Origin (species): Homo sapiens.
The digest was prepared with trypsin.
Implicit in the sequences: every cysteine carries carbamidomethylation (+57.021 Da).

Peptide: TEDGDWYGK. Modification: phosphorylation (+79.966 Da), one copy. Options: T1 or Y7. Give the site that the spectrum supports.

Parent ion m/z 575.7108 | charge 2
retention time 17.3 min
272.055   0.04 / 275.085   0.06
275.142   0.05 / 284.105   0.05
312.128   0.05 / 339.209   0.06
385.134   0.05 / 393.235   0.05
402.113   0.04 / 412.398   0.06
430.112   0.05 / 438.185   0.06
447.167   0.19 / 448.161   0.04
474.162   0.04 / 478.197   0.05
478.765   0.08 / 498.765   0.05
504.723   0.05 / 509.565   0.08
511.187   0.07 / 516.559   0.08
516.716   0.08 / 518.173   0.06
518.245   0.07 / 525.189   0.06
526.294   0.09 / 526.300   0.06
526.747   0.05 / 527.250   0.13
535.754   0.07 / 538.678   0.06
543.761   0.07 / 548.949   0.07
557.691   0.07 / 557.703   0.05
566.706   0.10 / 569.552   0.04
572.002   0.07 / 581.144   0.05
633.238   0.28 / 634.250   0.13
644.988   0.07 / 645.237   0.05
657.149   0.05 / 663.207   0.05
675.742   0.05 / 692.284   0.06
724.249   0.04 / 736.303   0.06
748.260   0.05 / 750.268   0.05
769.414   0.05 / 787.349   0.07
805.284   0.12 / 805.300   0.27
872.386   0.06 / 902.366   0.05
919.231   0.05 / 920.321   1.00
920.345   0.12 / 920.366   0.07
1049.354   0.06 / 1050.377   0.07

Y7 accounts for y_3 at 447.167, y_4 at 633.238 and y_7 at 920.321, which T1 cannot do. site: Y7 | peptide: TEDGDWY(ph)GK.

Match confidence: very strong
Matched peaks:
ion	m/z
b_4-H2O	385.134
y_3	447.167
int(DGDW)	474.162
b_5	518.173
y_8²⁺	525.189
prec-H2O²⁺	566.706
y_4	633.238
y_5	748.260
y_6	805.284
y_7	920.321
y_8	1049.354